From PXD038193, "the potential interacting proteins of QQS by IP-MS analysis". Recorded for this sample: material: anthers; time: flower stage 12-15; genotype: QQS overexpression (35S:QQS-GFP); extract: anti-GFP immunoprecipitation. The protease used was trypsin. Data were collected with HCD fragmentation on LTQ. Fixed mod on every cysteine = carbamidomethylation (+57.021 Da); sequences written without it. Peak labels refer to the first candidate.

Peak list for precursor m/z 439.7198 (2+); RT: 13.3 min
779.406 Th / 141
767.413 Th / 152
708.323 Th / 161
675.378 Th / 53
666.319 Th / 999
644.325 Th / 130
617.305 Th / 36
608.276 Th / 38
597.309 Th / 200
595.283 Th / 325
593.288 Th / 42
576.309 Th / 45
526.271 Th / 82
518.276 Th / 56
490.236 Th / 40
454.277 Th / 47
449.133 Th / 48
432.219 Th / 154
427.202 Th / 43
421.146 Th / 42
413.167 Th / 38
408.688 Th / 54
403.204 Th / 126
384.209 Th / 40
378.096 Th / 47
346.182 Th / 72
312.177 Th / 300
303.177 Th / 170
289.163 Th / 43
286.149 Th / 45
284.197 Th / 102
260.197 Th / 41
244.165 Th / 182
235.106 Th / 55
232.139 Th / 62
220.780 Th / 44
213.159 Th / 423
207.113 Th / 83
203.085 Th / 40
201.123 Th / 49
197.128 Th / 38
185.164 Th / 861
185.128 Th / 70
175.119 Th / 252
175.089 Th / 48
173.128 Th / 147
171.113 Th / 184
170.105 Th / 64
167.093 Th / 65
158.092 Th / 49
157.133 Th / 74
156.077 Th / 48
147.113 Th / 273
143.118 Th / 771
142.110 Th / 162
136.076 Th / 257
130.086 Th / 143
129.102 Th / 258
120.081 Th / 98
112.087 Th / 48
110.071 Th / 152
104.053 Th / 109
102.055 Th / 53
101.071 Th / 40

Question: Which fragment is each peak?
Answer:
104.05  immonium M
129.10  y1-H2O
130.09  y1-NH3
143.12  a2
147.11  y1
171.11  b2
260.20  y2
644.33  y6-CH4SO
708.32  y6

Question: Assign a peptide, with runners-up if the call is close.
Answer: GIDDM[Oxidation]ALK
Estimated probability: 0.98
Competing matches: none

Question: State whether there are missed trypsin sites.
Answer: Missed sites: 0.

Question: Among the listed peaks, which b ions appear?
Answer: b2.